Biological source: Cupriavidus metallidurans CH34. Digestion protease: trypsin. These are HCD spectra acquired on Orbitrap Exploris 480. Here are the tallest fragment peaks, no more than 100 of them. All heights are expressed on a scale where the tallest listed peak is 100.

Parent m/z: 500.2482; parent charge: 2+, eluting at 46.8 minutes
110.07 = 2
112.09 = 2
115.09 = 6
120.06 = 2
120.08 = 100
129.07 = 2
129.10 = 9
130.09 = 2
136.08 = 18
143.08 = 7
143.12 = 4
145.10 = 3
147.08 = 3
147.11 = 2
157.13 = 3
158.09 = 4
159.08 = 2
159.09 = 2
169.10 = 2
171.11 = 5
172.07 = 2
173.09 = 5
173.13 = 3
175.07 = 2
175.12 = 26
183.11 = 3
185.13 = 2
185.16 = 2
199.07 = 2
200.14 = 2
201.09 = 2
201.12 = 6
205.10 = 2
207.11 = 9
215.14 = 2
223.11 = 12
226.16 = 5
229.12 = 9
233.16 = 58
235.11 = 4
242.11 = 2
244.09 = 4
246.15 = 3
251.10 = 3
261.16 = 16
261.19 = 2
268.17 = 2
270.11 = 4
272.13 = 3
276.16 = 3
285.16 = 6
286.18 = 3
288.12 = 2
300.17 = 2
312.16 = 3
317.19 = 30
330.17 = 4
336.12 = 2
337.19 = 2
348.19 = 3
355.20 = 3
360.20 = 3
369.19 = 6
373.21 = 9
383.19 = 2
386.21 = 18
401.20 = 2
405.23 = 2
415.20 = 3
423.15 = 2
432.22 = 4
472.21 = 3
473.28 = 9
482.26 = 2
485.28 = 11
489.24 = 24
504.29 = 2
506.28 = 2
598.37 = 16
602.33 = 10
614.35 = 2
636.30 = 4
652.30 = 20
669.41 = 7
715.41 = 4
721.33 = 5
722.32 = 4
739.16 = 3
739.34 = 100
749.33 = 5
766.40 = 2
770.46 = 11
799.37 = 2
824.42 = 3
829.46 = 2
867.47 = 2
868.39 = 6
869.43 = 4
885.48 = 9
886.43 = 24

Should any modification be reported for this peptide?
No.

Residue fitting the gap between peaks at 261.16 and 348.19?
Subtraction gives 87.03, which matches the residue mass of serine (S) (87.03).

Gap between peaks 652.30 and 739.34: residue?
They sit 87.04 apart, and that matches serine (S) (residue mass 87.03).

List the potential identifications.
LFSYGDAAR
Match confidence: 99%

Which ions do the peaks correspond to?
- 112.09: imm. R-17
- 115.09: AA-28 internal
- 120.08: imm. F
- 136.08: imm. Y
- 143.08: AA internal
- 158.09: y1-17
- 175.12: y1
- 207.11: FS-28 internal
- 223.11: SY-28 internal
- 233.16: a2
- 235.11: FS internal
- 244.09: GDA internal
- 246.15: y2
- 251.10: SY internal
- 261.16: b2
- 300.17: y3-17
- 317.19: y3
- 336.12: YGD internal
- 348.19: b3
- 415.20: y4-17
- 423.15: SYGD internal
- 432.22: y4
- 472.21: y5-17
- 489.24: y5
- 652.30: y6
- 721.33: y7-18
- 722.32: y7-17
- 739.34: y7
- 868.39: y8-18
Probably mixed in: IDTALVPNR (2+), giving b2 229.12, y3 386.21, b4 401.20, y4 485.28, y5 598.37, y6 669.41, y7 770.46, y8 885.48